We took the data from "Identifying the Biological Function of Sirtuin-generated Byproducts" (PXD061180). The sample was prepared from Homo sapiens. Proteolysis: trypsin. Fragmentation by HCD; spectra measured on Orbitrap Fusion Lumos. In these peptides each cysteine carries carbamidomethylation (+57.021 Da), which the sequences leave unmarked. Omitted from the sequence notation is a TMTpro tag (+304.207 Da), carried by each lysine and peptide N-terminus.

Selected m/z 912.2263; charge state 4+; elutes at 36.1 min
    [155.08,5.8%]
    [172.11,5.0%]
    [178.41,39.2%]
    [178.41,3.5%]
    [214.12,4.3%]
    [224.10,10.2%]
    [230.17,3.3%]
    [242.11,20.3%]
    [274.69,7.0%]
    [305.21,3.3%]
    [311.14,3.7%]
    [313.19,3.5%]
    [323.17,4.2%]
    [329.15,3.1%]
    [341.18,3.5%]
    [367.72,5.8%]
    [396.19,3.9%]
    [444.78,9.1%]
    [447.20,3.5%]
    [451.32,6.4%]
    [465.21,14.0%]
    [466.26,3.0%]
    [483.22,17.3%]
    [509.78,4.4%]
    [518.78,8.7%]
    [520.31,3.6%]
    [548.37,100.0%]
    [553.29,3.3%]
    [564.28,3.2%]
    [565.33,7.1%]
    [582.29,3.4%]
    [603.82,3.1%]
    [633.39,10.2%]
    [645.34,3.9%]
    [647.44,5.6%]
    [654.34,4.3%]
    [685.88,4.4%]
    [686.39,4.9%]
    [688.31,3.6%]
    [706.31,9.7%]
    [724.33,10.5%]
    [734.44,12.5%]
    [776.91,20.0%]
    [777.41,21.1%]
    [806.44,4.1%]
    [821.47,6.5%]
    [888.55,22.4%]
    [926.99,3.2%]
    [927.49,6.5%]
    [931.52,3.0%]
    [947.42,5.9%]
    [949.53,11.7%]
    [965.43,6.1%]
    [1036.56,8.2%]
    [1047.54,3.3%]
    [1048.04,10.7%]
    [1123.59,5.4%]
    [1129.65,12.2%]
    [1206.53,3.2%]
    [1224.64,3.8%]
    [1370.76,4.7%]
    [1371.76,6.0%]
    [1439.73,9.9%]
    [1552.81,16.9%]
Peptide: TNLTSQSSTTNLPGSPGSPGSPGSPGSPGSVPK, probability 0.99
PTMs: only the fixed ones
Molecular formula: C142[13C]14H255N39[15N]4O56
Monoisotopic mass: 3644.8779 Da
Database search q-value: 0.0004
Source protein: Serine/threonine-protein phosphatase 4 regulatory subunit 3A (PPP4R3A, Q6IN85)
Location: 754-786
Organism: Homo sapiens
Ion assignments: [(451.32, "y1"), (548.37, "y2"), (274.69, "y2^2+"), (647.44, "y3"), (888.55, "y6"), (444.78, "y6^2+"), (1129.65, "y9"), (565.33, "y9^2+"), (1370.76, "y12"), (685.88, "y12^2+"), (806.44, "y15^2+"), (926.99, "y18^2+"), (1047.54, "y21^2+"), (520.31, "b2"), (633.39, "b3"), (734.44, "b4"), (821.47, "b5"), (949.53, "b6"), (1036.56, "b7"), (1123.59, "b8"), (1224.64, "b9"), (1439.73, "b11"), (1552.81, "b12"), (931.52, "b6-18"), (155.08, "internal PG"), (224.10, "internal PGS-18"), (242.11, "internal PGS"), (329.15, "internal SPGS"), (341.18, "internal PGSV"), (396.19, "internal PGSPG"), (483.22, "internal PGSPGS"), (305.21, "tag ion"), (686.39, "y12^2+ 13C"), (927.49, "y18^2+ 13C"), (1371.76, "y12 13C")]